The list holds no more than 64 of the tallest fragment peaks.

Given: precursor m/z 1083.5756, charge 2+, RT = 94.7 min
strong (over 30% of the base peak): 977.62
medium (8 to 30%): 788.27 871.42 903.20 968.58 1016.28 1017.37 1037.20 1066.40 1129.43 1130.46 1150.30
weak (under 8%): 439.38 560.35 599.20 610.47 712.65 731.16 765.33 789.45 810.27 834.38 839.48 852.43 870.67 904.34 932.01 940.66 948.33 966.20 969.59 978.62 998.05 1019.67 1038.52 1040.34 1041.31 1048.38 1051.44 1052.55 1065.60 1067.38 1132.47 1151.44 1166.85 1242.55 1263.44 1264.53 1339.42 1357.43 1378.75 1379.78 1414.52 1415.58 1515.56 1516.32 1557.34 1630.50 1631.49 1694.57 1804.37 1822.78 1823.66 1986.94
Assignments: 560.35 is y4, 731.16 is y6, 788.27 is y7, 903.20 is y8, 1016.28 is y9, 1129.43 is y10, 1242.55 is y11, 1357.43 is y12, 1414.52 is y13, 1515.56 is y14, 1630.50 is y15, 977.62 is y18 2+, 1037.20 is b10, 1150.30 is b11, 1263.44 is b12, 1378.75 is b13, 1822.78 is b18, 1339.42 is y12-H2O, 968.58 is y18-H2O 2+, 1132.47 is b11-H2O, 789.45 is y7 isotope, 904.34 is y8 isotope, 1017.37 is y9 isotope, 1130.46 is y10 isotope, 1151.44 is b11 isotope, 1264.53 is b12 isotope, 1379.78 is b13 isotope, 1415.58 is y13 isotope, 1631.49 is y15 isotope, 1823.66 is b18 isotope
Top hit: LVPLLDTGDIIIDGGNSEYR[+6.0201], firm
Modifications: a heavy SILAC label on R20 | Formula: C89[13C]6H154N24O33 | Theoretical neutral mass: 2165.1311 Da | Error: +2.5 ppm | Bond coverage: 13 of 19 | Protein: 6-phosphogluconate dehydrogenase, decarboxylating (Pgd, Q9DCD0) | Residues: 88-107 | Protein's organism: Mus musculus | Observed mass: 2165.137 Da

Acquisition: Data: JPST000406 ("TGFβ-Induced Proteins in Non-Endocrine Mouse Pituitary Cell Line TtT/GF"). The sample was prepared from Mus musculus. Recorded for this sample: strain: TtT/GF; material: cultured cells; silac mix: vehicle (light) and SB431542 TGFβ receptor I inhibitor (heavy); fraction: fraction 1. Digested with trypsin. The mass spectrometer was LTQ Orbitrap. Expect fragment mass errors of up to 0.5 m/z.